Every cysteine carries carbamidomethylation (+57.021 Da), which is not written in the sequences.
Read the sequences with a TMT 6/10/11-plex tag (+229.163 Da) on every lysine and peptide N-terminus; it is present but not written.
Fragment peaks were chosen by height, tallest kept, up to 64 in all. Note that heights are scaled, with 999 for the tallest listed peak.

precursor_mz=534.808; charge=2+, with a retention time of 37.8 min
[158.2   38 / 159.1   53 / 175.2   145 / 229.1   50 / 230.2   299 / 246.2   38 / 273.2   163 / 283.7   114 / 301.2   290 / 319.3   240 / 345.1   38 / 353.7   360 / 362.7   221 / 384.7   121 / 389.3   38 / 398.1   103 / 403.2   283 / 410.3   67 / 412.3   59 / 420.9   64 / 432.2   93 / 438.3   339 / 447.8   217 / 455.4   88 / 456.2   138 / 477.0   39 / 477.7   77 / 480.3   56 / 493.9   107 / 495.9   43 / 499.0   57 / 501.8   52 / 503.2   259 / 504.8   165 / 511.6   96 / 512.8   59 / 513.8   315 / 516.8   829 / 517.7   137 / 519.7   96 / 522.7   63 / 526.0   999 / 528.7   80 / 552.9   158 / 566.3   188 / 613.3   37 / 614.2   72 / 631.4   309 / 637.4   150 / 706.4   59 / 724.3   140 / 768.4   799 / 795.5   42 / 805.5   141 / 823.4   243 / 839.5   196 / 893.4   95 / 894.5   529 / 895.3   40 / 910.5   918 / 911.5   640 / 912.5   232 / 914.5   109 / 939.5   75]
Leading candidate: AHQASVAR (99%)
Mods: only the fixed ones
Calculated monoisotopic mass: 1067.6039 Da
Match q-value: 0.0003
Precursor neutral mass: 1067.601 Da
Peak annotations:
[158.2   38 (y1-NH3) / 159.1   53 (?) / 175.2   145 (y1) / 229.1   50 (y2-NH3) / 230.2   299 (?) / 246.2   38 (y2) / 273.2   163 (a1) / 283.7   114 (?) / 301.2   290 (b1) / 319.3   240 (b4++) / 345.1   38 (y3) / 353.7   360 (?) / 362.7   221 (b5++) / 384.7   121 (y7++) / 389.3   38 (?) / 398.1   103 (?) / 403.2   283 (?) / 410.3   67 (a2) / 412.3   59 (b6++) / 420.9   64 (?) / 432.2   93 (y4) / 438.3   339 (b2) / 447.8   217 (b7++) / 455.4   88 (?) / 456.2   138 (?) / 477.0   39 (?) / 477.7   77 (?) / 480.3   56 (?) / 493.9   107 (?) / 495.9   43 (?) / 499.0   57 (?) / 501.8   52 (?) / 503.2   259 (y5) / 504.8   165 (?) / 511.6   96 (?) / 512.8   59 (?) / 513.8   315 (?) / 516.8   829 (?) / 517.7   137 (?) / 519.7   96 (?) / 522.7   63 (?) / 526.0   999 (parent-H2O++) / 528.7   80 (?) / 552.9   158 (?) / 566.3   188 (b3) / 613.3   37 (y6-H2O) / 614.2   72 (?) / 631.4   309 (y6) / 637.4   150 (b4) / 706.4   59 (b5-H2O) / 724.3   140 (b5) / 768.4   799 (y7) / 795.5   42 (a6) / 805.5   141 (b6-H2O) / 823.4   243 (b6) / 839.5   196 (?) / 893.4   95 (?) / 894.5   529 (b7) / 895.3   40 (b7 13C) / 910.5   918 (?) / 911.5   640 (?) / 912.5   232 (?) / 914.5   109 (?) / 939.5   75 (?)]

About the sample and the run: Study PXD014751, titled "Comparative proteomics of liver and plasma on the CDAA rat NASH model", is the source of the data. This one is from Rattus norvegicus. Experimental condition: strain: Han Wistar (RjHan:WI); time: 12 weeks on diet; diet: CDAA and CSAA animals mixed in one TMT plex. Proteins were digested with trypsin. Peptides were fragmented with CID and the spectra were recorded on Orbitrap Fusion Lumos. Expect fragment mass errors of up to 0.5 m/z.